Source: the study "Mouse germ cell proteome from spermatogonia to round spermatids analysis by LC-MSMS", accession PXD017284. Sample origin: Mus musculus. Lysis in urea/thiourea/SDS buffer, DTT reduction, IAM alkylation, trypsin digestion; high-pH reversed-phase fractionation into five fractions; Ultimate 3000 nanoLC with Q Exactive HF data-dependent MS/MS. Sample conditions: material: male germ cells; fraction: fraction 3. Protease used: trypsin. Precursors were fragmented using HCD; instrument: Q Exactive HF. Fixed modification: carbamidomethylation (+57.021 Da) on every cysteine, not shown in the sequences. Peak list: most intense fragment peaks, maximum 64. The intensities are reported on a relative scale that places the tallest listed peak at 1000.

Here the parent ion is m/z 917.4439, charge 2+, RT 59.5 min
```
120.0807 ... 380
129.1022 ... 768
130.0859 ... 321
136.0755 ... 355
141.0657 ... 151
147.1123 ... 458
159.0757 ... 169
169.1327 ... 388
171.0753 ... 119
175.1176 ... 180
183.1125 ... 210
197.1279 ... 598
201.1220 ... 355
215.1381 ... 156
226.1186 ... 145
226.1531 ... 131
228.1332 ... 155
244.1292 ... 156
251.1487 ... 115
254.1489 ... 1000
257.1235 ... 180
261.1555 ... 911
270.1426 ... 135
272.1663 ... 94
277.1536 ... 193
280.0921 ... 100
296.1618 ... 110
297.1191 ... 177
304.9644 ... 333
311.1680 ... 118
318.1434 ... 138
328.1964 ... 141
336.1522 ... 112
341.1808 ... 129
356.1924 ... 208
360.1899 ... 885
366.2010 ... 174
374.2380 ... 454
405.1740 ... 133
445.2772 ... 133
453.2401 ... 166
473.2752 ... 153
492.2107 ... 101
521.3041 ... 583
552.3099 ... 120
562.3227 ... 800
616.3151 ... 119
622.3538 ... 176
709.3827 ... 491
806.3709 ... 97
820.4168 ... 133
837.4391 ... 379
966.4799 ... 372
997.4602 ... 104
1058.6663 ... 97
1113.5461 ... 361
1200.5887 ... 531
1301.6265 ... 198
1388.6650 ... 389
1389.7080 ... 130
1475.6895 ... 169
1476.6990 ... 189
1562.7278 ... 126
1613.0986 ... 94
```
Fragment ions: 147.1123: y1; 261.1555: y2; 374.2380: y3; 521.3041: y4; 622.3538: y5; 709.3827: y6; 837.4391: y7; 966.4799: y8; 1113.5461: y9; 1200.5887: y10; 1301.6265: y11; 1388.6650: y12; 1475.6895: y13; 1562.7278: y14; 159.0757: b2; 997.4602: b10; 129.1022: y1-H2O; 130.0859: y1-NH3; 244.1292: y2-NH3; 820.4168: y7-NH3; 141.0657: b2-H2O; 254.1489: b3-H2O; 341.1808: b4-H2O; 183.1125: int(LS-H2O); 197.1279: int(TL-H2O); 201.1220: int(LS); 215.1381: int(TL); 228.1332: int(LN); 318.1434: int(TSF-H2O); 336.1522: int(TSF); 405.1740: int(FEQ); 120.0807: Imm-F; 1476.6990: y13 M+1
Suggested sequence: GTLSSSTSFEQSTFLNK
Estimated confidence: confident, 99%
Alternatives: none in contention
PTMs: none
Formula: C79H124N20O30
Calculated monoisotopic mass: 1832.8792 Da
Error: -3.3 ppm
Matched intensity: 64%
Cleavages seen: 15 of 16
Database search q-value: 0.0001
Taxon: Mus musculus
Neutral mass: 1832.873 Da
Residues the ladder does not order: G1-T2